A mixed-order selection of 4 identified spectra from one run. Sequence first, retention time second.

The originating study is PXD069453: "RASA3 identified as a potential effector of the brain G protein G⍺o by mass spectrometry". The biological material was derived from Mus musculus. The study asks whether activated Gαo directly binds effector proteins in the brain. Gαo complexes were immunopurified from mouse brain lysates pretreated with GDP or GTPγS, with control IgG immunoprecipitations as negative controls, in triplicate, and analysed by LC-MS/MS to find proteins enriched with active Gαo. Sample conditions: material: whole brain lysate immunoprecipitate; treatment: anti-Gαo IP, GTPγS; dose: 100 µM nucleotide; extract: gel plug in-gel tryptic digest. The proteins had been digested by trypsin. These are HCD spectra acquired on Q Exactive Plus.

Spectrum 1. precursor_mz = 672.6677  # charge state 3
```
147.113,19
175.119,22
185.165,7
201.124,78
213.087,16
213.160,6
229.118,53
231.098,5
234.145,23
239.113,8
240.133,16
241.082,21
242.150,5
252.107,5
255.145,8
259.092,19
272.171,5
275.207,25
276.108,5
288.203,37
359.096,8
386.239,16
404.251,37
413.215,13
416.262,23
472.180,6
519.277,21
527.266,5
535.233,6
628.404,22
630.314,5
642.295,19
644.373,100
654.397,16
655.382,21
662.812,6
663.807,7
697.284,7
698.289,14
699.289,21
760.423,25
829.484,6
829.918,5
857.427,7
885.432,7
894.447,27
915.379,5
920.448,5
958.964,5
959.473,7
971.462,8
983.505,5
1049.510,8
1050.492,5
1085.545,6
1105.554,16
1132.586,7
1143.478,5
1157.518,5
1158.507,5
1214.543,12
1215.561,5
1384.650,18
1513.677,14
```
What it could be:
  VEEEEERNQILQN(deam)EKK (confidence 99%)
Interpreted peaks: {"201.124": "a2", "229.118": "b2", "404.251": "y3", "894.447": "y14^2+", "275.207": "y2", "760.423": "y6", "519.277": "y4", "147.113": "y1", "386.239": "y3-18", "959.473": "y15^2+ iso1", "885.432": "y14-18^2+", "958.964": "y15^2+", "630.314": "y5-17", "1143.478": "b9", "829.918": "y13^2+"}
Eluted at 46.2 min

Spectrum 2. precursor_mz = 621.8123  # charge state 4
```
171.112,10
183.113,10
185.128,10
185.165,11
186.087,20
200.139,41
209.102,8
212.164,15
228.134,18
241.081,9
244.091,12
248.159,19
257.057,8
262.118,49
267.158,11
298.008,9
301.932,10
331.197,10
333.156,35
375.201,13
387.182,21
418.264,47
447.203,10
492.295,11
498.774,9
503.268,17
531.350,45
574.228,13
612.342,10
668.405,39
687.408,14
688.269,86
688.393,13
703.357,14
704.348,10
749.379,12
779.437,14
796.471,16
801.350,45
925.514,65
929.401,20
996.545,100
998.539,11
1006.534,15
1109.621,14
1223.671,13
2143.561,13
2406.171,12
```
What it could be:
  SN(deam)AHYNLQNAFNLAEQHLGLTK (confidence 85%)
  SNAHYN(deam)LQNAFNLAEQHLGLTK (confidence 10%)
Interpreted peaks (top candidate): {"996.545": "y9", "688.269": "b6", "925.514": "y8", "262.118": "internal FN", "418.264": "y4", "801.350": "b7", "531.350": "y5", "200.139": "internal NL-28", "668.405": "y6", "333.156": "internal NAF", "929.401": "b8", "186.087": "internal NA", "248.159": "y2", "228.134": "internal NL", "796.471": "y7", "1109.621": "y10", "779.437": "y7-17", "1223.671": "y11", "375.201": "internal FNL", "574.228": "b5", "185.128": "internal LA", "612.342": "y11^2+", "171.112": "internal LG", "498.774": "y9^2+", "209.102": "internal AH"}
Eluted at 153.8 min

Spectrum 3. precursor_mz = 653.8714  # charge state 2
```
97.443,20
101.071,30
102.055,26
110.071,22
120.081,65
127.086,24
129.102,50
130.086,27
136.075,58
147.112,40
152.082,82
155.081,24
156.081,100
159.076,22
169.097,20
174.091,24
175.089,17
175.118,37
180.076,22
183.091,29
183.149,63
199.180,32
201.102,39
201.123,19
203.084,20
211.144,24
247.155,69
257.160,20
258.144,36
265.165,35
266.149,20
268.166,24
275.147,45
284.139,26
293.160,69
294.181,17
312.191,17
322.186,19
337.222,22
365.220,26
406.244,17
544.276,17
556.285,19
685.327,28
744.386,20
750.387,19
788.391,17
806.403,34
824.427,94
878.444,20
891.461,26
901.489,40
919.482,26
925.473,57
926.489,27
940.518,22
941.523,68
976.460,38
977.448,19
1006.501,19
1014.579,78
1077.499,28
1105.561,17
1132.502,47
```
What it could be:
  (ac)-HLLGVEDLLQK (confidence 85%)
Interpreted peaks: {"152.082": "a1", "1014.579": "y9", "293.160": "b2", "129.102": "y1-18", "275.147": "b2-18", "901.489": "y8", "147.112": "y1", "258.144": "y2-17", "265.165": "a2", "806.403": "b7", "101.071": "imm Q", "130.086": "y1-17", "102.055": "imm E", "919.482": "b8", "110.071": "imm H", "180.076": "b1", "257.160": "y2-18", "406.244": "b3", "788.391": "b7-18"}
Eluted at 137.9 min

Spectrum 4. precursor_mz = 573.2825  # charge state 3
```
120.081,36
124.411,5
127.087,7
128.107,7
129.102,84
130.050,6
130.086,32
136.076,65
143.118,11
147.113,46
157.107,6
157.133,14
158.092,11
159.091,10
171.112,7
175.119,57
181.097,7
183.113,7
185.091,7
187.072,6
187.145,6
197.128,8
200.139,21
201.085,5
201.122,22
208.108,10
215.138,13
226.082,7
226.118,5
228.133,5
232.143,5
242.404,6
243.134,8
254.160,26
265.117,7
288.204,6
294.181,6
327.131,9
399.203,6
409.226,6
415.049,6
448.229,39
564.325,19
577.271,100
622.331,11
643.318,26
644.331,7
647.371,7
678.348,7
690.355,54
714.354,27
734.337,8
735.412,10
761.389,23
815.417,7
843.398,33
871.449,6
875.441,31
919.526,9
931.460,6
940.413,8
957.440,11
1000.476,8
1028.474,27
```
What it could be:
  PRPYEAENAIESWR (confidence 99%)
Interpreted peaks: {"577.271": "y4", "136.076": "imm Y", "175.119": "y1", "690.355": "y5", "448.229": "y3", "843.398": "b7", "875.441": "y7", "714.354": "b6", "1028.474": "b9", "254.160": "b2", "643.318": "b5", "761.389": "y6", "215.138": "internal IE-28", "957.440": "b8", "158.092": "y1-17", "159.091": "imm W", "940.413": "b8-17", "1000.476": "a9", "243.134": "internal IE", "157.107": "y1-18", "201.085": "internal EA"}
Eluted at 93.6 min